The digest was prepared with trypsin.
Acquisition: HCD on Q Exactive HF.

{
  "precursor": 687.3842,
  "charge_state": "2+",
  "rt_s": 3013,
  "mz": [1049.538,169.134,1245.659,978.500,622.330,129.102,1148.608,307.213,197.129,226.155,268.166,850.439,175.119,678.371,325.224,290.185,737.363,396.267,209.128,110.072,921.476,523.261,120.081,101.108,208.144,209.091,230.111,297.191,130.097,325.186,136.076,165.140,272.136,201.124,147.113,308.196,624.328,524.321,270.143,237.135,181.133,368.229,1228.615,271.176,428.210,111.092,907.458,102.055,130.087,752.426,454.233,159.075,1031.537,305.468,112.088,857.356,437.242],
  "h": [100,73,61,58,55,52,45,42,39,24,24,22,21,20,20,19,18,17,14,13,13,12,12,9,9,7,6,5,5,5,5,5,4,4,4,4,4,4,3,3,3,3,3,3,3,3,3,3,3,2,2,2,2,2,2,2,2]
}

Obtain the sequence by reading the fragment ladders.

The neutral mass of the precursor (m/z 687.3842, 2+) is 1372.754 Da.

y series, C-terminal end first, starting from the mass of water plus a proton (19.018):
y1 175.119: +156.101 = R
y? 523.261: +348.142 = an unresolved gap
y? 622.330: +99.069 = V
y? 737.363: +115.033 = D
y? 850.439: +113.076 = L/I
y? 921.476: +71.037 = A
y? 978.500: +57.024 = G
y? 1049.538: +71.038 = A
y? 1148.608: +99.070 = V
y? 1245.659: +97.051 = P
The gap from the last y ion to the whole peptide (MH+) is 128.10, which corresponds to K

From a start of one proton (1.007), the b ions read from the N-terminal end:
b2 226.155: +225.148 = maybe K + P; order not shown
b3 325.224: +99.069 = V
b? 524.321: +199.097 = maybe A + Q; order not shown
b? 752.426: +228.105 = maybe D + L/I, or E + V, or M + P, or N + N; order not shown

Putting the steps together: KPVAGALDV<gap 348.142>R. This is not a full sequence. Mass does not tell L from I, so L stands for either.

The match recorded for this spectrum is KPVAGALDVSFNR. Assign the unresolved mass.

The gap of 348.142 is SFN, calculated 348.143.
Whole peptide: calculated 1372.746 Da, measured 1372.754.

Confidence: secure
Peaks accounted for: 1049.538 is y10; 169.134 is int PV-28; 1245.659 is y12; 978.500 is y9; 622.330 is y5; 1148.608 is y11; 307.213 is b3-18; 197.129 is int PV; 226.155 is b2; 268.166 is int PVA; 850.439 is y7; 175.119 is y1; 678.371 is precursor-18^2; 325.224 is b3; 737.363 is y6; 209.128 is b2-17; 921.476 is y8; 523.261 is y4; 120.081 is F immonium; 101.108 is a1; 208.144 is b2-18; 325.186 is int PVAG; 272.136 is y2-17; 308.196 is b3-17; 524.321 is b6; 752.426 is b8; 1031.537 is y10-18; 112.088 is R-17 immonium